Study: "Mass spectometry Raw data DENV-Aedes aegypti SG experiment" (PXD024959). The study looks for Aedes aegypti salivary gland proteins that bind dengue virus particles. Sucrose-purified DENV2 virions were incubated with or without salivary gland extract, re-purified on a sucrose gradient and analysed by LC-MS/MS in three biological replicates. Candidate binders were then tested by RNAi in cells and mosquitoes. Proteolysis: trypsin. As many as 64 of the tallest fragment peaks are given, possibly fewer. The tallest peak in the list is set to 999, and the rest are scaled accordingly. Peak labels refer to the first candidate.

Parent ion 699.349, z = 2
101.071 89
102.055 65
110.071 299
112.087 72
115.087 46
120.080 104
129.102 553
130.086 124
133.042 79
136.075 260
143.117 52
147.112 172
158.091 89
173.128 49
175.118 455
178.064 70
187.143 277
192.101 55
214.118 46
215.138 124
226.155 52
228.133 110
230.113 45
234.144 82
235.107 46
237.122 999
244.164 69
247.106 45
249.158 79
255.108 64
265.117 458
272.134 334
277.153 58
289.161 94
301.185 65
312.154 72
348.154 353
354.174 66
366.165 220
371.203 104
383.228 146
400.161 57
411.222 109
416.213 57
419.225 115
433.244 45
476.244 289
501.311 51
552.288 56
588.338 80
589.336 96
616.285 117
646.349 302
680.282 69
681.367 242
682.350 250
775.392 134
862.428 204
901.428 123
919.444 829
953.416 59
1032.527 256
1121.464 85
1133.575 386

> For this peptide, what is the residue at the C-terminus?
It is lysine (K).

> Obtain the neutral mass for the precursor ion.
By the relation M = (m/z − 1.00728) × 2, M is 1396.683 Da.

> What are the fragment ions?
147.112 (y1 +K) | 234.144 (y2 +S) | 419.225 (y4 +GQ) | 476.244 (y5 +G) | 646.349 (y7 +GL) | 775.392 (y8 +E) | 862.428 (y9 +S) | 919.444 (y10 +G) | 1032.527 (y11 +L) | 1133.575 (y12 +T) | 265.117 (b2 +TY) | 366.165 (b3 +T) | 129.102 (y1-H2O) | 130.086 (y1-NH3) | 901.428 (y10-H2O) | 247.106 (b2-H2O) | 348.154 (b3-H2O) | 237.122 (a2) | 187.143 (int(TL-CO)) | 215.138 (int(TL)) | 228.133 (int(GLG)) | 101.071 (imm. Q) | 102.055 (imm. E) | 136.075 (imm. Y)

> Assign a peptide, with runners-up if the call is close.
TYTLGSEGLGGQSK [near certain, 99%]